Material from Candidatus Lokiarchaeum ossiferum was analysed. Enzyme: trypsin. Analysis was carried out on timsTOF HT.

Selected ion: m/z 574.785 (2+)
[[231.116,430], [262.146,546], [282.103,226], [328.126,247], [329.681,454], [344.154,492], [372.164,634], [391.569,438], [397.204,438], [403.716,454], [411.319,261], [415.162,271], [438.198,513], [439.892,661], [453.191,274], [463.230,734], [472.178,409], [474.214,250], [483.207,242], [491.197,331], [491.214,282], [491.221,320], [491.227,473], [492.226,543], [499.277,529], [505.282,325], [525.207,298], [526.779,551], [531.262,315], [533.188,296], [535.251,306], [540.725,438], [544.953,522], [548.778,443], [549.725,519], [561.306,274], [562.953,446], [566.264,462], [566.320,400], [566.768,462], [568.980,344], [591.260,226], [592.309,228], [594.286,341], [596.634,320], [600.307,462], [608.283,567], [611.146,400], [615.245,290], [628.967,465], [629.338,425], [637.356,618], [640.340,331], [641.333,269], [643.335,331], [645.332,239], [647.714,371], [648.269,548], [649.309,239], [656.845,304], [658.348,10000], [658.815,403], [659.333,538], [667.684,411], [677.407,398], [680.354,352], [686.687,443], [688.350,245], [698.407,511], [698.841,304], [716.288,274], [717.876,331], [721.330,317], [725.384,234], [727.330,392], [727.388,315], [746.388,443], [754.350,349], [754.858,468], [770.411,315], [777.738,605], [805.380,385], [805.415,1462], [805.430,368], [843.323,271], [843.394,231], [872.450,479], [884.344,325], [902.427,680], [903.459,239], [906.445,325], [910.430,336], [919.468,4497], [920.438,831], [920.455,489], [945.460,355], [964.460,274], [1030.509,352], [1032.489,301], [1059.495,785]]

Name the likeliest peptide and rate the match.
TQNFPGEISR
How sure: firm, 98%

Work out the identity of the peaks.
  262.15 y2+
  329.68 y6++
  344.15 b3+
  463.23 a4+
  491.23 b4+
  561.31 y5+
  566.26 precursor-NH3++
  566.77 precursor-NH3++ isotope
  640.34 y6-H2O+
  641.33 y6-NH3+
  658.35 y6+
  805.42 y7+
  902.43 y8-NH3+
  919.47 y8+
  1030.51 y9-NH3+

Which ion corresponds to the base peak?
m/z 658.348 = y6+; the last 6 residues (PGEISR), charge 1+.

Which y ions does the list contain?
y2, y5, y6, y7 and y8.

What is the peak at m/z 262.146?
The peak at m/z 262.146 is the ion y2+, which here means the last 2 residues (SR), charge 1+.